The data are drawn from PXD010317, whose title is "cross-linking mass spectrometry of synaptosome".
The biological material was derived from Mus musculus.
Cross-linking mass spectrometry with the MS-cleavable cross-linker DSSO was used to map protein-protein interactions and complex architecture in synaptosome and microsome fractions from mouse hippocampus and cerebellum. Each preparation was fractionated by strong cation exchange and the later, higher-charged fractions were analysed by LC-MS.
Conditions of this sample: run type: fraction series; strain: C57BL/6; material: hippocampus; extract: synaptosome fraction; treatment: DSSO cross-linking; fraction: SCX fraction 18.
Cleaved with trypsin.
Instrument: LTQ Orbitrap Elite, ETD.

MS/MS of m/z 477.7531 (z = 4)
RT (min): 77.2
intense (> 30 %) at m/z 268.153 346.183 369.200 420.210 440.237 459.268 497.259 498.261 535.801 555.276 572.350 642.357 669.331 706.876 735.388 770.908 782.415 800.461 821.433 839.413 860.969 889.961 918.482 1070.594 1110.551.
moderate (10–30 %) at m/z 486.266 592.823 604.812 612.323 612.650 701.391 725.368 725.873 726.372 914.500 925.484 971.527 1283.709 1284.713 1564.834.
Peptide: GDRILEVNGVNVEGATHK
Confidence in the match: secure, 99%
Close rivals: none
Backbone bonds with an ion: 16 of 17 | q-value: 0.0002 | Observed mass: 1906.983 Da | Stretches of unproven order: D2-R3
Marked peaks:
ion	m/z
c12²⁺	642.357
c17²⁺	889.961
c10²⁺	535.801
c3	346.183
z15²⁺	782.415
c7	800.461
z8	839.413
z8²⁺	420.210
z11²⁺	555.276
c10	1070.594
z4	440.237
c14²⁺	735.388
c13²⁺	706.876
z2	268.153
c16²⁺	821.433
c5	572.350
z5	497.259
z11+H	1110.551
c15²⁺	770.908
z3	369.200
z13²⁺	669.331
c4	459.268
z14²⁺+i	726.372
z14²⁺	725.873
c11²⁺	592.823
c8	914.500
c12+i	1284.713
z15+H	1564.834
c9²⁺	486.266
z7	725.368
z12²⁺	604.812
c9	971.527
c12	1283.709
c6	701.391
z17³⁺	612.323